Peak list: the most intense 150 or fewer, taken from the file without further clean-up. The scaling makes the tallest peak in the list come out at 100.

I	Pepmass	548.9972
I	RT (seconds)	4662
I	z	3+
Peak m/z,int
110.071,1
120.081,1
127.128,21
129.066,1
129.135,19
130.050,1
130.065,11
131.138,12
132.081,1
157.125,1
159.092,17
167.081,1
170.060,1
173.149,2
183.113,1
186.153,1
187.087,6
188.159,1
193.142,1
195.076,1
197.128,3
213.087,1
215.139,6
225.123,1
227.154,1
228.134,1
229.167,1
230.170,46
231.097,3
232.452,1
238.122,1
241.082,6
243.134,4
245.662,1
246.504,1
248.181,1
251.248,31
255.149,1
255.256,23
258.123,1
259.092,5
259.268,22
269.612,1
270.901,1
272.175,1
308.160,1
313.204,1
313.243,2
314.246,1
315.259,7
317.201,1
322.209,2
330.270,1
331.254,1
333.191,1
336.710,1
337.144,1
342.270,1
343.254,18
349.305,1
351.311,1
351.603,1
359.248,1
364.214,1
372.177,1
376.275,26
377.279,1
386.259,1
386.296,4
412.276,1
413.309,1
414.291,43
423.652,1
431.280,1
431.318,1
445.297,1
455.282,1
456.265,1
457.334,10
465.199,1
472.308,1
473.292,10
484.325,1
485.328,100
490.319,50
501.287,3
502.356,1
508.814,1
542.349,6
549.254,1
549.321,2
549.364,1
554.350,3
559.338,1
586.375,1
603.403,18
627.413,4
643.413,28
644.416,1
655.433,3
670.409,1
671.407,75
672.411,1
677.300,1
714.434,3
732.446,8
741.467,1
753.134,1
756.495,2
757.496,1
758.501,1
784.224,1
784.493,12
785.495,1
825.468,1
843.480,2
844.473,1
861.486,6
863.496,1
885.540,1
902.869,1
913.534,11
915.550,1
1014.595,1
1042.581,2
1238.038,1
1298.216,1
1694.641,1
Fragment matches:
mz,ion
127.128,tag reporter
129.135,tag reporter
131.138,tag reporter
159.092,imm. W
215.139,internal IE-CO
225.123,internal IE-H2O
228.134,internal LN
230.170,cleaved tag
231.097,internal EE-CO
241.082,internal EE-H2O
243.134,internal IE
245.662,y2++
258.123,internal AW
259.092,internal EE
315.259,a1+
343.254,b1+
359.248,y1-NH3+
372.177,internal IEE
376.275,y1+
377.279,y1+ M+1
386.296,a2+
414.291,b2+
457.334,a3+
472.308,y2-H2O+
473.292,y2-NH3+
485.328,b3+
490.319,y2+
586.375,y3-NH3+
603.403,y3+
643.413,a4+
644.416,a4+ M+1
671.407,b4+
672.411,b4+ M+1
714.434,y4-H2O+
732.446,y4+
756.495,a5+
757.496,a5+ M+1
784.493,b5+
785.495,b5+ M+1
843.480,y5-H2O+
861.486,y5+
885.540,a6+
913.534,b6+
1042.581,b7+
Peptide: (+229.16)-LAAWIEELNK(+229.16) (0.99)
PTMs: a TMT 6/10/11-plex tag on the N-terminus and a TMT 6/10/11-plex tag on K10
Molecular formula: C71[13C]8H127N15[15N]2O20
Mass error: +2.8 ppm
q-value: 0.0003
Precursor neutral mass: 1643.970 Da

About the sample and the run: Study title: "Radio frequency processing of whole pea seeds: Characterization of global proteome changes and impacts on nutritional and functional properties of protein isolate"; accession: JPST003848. This one is from Lathyrus oleraceus subsp. oleraceus. Experimental condition: material: seed protein isolate. Proteins were digested with trypsin. The instrument in this experiment was Q Exactive.